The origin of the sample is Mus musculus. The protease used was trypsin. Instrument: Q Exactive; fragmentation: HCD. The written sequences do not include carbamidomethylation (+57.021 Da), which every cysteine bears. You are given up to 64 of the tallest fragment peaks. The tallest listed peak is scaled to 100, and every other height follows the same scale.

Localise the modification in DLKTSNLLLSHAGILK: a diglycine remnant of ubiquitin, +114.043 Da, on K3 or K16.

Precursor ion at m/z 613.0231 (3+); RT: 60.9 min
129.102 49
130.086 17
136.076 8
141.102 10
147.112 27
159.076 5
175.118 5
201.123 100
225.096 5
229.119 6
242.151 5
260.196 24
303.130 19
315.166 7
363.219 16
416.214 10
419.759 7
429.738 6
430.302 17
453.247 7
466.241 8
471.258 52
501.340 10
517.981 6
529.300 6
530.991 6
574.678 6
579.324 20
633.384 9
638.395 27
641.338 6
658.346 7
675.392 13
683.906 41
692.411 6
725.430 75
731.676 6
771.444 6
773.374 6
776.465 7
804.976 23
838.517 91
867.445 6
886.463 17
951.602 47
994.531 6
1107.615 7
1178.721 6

Ion(s) b3 at 471.258, y7 at 725.430 and y8 at 838.517: match for K3, no match for K16. The modification is assigned to K3: DLK[GG]TSNLLLSHAGILK.

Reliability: 0.99
Annotation: 201.123 (a2); 838.517 (y8); 725.430 (y7); 471.258 (b3); 129.102 (y1-H2O); 951.602 (y9); 683.906 (y13^2+); 147.112 (y1); 638.395 (y6); 260.196 (y2); 804.976 (y14^2+); 303.130 (internal TSN); 886.463 (b7); 130.086 (y1-NH3); 430.302 (y4); 363.219 (y7^2+); 675.392 (y13-NH3^2+); 501.340 (y5); 416.214 (internal TSNL); 633.384 (y12^2+); 315.166 (internal SNL); 453.247 (b3-H2O); 419.759 (y8^2+); 229.119 (b2); 773.374 (b6); 1178.721 (y11); 574.678 (y15^3+); 242.151 (internal AGI); 225.096 (internal SH)